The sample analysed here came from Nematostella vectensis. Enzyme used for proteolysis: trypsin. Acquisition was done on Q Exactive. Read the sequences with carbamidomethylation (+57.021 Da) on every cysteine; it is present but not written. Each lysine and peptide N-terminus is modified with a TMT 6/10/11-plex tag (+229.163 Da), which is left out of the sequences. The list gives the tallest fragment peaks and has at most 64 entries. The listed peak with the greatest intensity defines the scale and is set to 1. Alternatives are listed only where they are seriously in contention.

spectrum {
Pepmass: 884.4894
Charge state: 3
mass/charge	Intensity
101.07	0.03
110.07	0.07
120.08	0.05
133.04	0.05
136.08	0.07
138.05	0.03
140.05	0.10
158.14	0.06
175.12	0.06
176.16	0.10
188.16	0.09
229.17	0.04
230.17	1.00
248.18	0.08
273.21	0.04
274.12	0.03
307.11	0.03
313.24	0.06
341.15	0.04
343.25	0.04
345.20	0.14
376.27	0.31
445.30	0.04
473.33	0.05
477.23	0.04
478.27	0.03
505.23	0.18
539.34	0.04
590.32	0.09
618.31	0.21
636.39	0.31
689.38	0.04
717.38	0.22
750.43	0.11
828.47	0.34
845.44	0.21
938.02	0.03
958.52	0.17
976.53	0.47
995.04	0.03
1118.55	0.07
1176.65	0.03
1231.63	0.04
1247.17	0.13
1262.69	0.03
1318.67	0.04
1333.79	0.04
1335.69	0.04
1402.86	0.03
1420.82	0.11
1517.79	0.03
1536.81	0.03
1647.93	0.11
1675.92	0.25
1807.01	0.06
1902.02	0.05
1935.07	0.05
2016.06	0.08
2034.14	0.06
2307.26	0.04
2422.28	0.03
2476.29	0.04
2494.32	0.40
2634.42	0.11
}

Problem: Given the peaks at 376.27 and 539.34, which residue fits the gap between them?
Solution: The residue mass of tyrosine (Y) is 163.06, which matches the gap of 163.07.

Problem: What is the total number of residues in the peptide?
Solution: 16 residues in total.

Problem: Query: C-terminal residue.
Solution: K, that is, lysine.

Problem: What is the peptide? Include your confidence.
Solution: DCIVQLCISKPENPYK (confidence 0.99)

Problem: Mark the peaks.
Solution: 376.27 -> y1 +K | 539.34 -> y2 +Y | 636.39 -> y3 +P | 750.43 -> y4 +N | 976.53 -> y6 +PE | 1333.79 -> y7 +K | 1420.82 -> y8 +S | 1807.01 -> y11 +LCI | 1935.07 -> y12 +Q | 2034.14 -> y13 +V | 2307.26 -> y15 +CI | 345.20 -> b1 +D | 505.23 -> b2 +C | 618.31 -> b3 +I | 717.38 -> b4 +V | 845.44 -> b5 +Q | 958.52 -> b6 +L | 1118.55 -> b7 +C | 1231.63 -> b8 +I | 1318.67 -> b9 +S | 1675.92 -> b10 +K | 1902.02 -> b12 +PE | 2016.06 -> b13 +N | 477.23 -> a2 | 590.32 -> a3 | 689.38 -> a4 | 1647.93 -> a10 | 274.12 -> int CI | 341.15 -> int PEN | 445.30 -> int SK | 101.07 -> Imm-Q | 133.04 -> Imm-C(cam) | 136.08 -> Imm-Y | 230.17 -> whole tag

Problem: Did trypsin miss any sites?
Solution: It has none.

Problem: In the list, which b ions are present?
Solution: b1, b2, b3, b4, b5, b6, b7, b8, b9, b10, b12 and b13.